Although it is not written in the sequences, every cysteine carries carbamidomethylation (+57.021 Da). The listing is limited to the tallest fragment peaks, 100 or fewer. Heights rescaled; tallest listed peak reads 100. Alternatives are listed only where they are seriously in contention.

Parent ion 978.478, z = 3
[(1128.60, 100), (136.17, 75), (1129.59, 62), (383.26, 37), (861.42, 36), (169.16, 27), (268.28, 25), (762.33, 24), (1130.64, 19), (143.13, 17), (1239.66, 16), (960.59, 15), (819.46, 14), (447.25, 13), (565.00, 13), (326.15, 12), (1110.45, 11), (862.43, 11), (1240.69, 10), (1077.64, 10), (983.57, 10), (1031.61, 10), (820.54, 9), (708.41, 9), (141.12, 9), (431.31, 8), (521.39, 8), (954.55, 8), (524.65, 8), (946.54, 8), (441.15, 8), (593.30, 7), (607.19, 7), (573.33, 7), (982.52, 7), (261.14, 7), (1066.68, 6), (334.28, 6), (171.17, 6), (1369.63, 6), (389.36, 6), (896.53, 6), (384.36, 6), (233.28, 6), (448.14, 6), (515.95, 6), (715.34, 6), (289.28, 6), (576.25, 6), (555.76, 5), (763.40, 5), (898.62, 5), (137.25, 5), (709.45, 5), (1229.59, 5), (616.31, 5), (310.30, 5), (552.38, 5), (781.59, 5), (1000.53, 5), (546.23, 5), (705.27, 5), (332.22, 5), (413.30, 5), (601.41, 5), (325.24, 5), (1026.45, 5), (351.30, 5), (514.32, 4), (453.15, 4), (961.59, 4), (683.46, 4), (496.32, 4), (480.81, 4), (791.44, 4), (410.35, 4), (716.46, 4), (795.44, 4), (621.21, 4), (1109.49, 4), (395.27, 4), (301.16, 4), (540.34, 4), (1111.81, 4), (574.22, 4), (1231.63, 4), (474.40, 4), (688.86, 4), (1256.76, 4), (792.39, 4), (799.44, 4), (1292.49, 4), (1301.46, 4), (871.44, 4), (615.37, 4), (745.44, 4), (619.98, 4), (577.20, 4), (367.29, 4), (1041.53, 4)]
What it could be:
1) GIYPAVDPLDSTSTM[Oxidation]LQPAVVGEEHYK (confidence 99%)
Chemical formula: C130H201N31O44S
Explained intensity: 44%
Measured neutral mass: 2932.412 Da
Annotation: 310.30 is y2, 447.25 is y3, 576.25 is y4, 705.27 is y5, 762.33 is y6, 861.42 is y7, 960.59 is y8, 480.81 is y8++, 1031.61 is y9, 1256.76 is y11, 171.17 is b2, 334.28 is b3, 601.41 is b6, 1041.53 is b10, 521.39 is b10++, 1229.59 is b12, 1239.66 is y11-NH3, 795.44 is b8-H2O, 1077.64 is b21-H2O++, 143.13 is a2, 431.31 is b4 or y7++, 565.00 is y10++ or b11++, 1128.60 is y10 or b11, 136.17 is imm. Y, 763.40 is y6 isotope, 862.43 is y7 isotope, 961.59 is y8 isotope, 1240.69 is y11-NH3 isotope

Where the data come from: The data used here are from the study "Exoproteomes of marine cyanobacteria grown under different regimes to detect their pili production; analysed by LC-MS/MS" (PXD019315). Derived from Synechococcus sp. The sample: strain: WH7803; genotype: wild type; medium: ASW medium. Digestion enzyme: trypsin. Fragmentation: HCD; instrument: Orbitrap Fusion. Fragment tolerance: 0.5 m/z.